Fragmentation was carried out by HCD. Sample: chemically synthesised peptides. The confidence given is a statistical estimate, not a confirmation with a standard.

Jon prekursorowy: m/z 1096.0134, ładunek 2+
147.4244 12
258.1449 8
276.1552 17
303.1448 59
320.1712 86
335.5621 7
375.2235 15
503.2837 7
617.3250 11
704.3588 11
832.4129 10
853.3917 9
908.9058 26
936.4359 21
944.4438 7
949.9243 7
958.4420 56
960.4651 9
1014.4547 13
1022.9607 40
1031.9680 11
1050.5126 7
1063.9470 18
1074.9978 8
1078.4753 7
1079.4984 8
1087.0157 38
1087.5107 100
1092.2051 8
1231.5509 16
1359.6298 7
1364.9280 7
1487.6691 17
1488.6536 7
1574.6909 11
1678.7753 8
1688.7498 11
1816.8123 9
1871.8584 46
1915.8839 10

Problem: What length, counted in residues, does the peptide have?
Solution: A total of 18 residues.

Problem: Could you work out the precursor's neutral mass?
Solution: Multiplying (m/z − 1.00728) by 2 gives a neutral mass of 2190.012 Da.

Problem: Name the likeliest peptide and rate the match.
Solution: {"YRPPPPC(cam)FSEQQSNQVEK": "99%"}

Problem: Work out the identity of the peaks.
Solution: 1087.5107 [precursor-NH3++]; 320.1712 [b2+]; 303.1448 [b2-NH3+]; 958.4420 [b16++]; 1871.8584 [y16+]; 1022.9607 [b17++]; 1087.0157 [precursor-H2O++]; 908.9058 [b15++]; 936.4359 [y16++]; 276.1552 [y2+]; 1487.6691 [b12+]; 1231.5509 [b10+]; 375.2235 [y3+]; 1014.4547 [b17-NH3++]; 704.3588 [y6+]; 1688.7498 [b14+]; 617.3250 [y5+]; 1574.6909 [b13+]; 832.4129 [y7+]; 1915.8839 [b16+]; 960.4651 [y8+]; 1816.8123 [b15+]; 258.1449 [y2-H2O+]; 1359.6298 [b11+]; 949.9243 [b16-NH3++]; 503.2837 [y4+]

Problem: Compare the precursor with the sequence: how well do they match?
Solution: The theoretical m/z is 1096.0155, which gives an error of -1.9 ppm.

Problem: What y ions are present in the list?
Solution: y2, y3, y4, y5, y6, y7, y8 and y16.

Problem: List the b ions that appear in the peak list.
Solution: b2, b10, b11, b12, b13, b14, b15, b16 and b17.

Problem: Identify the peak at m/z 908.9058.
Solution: The m/z 908.9058 peak is b15++, meaning the first 15 residues (YRPPPPCFSEQQSNQ), charge 2+.